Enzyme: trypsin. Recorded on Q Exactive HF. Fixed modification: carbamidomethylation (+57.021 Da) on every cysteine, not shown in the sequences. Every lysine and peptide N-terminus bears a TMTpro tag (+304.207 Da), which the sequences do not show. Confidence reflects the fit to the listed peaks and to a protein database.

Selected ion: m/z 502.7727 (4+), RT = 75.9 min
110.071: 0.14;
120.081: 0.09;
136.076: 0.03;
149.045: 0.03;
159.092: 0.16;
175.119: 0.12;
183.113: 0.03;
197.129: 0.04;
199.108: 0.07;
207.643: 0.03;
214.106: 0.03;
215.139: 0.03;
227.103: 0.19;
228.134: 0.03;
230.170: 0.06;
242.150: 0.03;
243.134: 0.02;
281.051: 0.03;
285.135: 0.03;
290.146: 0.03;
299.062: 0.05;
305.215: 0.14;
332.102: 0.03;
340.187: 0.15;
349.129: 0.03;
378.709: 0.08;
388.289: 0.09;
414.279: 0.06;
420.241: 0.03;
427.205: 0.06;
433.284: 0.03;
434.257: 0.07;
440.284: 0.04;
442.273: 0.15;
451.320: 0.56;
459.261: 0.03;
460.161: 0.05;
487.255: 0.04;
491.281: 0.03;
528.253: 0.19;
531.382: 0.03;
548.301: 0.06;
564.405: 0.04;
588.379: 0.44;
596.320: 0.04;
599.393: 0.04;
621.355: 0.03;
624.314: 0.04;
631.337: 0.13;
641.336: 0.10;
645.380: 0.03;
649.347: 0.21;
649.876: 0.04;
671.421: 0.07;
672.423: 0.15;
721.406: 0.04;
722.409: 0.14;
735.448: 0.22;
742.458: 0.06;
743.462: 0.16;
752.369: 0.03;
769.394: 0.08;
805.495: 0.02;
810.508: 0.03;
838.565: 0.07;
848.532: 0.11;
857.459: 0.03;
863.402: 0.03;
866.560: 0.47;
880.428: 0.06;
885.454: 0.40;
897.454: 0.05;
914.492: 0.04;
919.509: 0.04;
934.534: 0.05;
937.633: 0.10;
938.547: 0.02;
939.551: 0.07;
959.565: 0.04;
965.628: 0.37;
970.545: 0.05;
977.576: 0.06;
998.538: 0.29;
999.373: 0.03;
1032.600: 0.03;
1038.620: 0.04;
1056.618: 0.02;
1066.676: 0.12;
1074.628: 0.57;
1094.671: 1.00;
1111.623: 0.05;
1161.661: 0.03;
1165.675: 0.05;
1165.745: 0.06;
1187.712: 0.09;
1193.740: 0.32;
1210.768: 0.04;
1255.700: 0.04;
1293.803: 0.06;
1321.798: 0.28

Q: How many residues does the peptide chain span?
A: 13 residues.

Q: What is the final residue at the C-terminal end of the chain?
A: Arginine [R].

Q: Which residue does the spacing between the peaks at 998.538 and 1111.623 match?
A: For a gap of 113.085, the match is leucine or isoleucine (L/I), with residue mass 113.084.

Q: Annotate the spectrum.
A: y1 +R at 175.119; y2 +D at 290.146; y3 +H at 427.205; y3²⁺ at 214.106; y4 +T at 528.253; y5 +L at 641.336; y6 +Q at 769.394; y7 +Q at 897.454; b1 +H at 442.273; b3²⁺ +WQ at 378.709; b4 +E at 885.454; b5 +L at 998.538; b6 +I at 1111.623; y5-NH3 at 624.314; y6-NH3 at 752.369; y7-NH3 at 880.428; a1 at 414.279; a4 at 857.459; a5 at 970.545; immonium H at 110.071; immonium W at 159.092; whole tag at 305.215

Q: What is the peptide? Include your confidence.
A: HWQELIQQLTHDR
Reliability: 0.99
Lower-ranked matches: -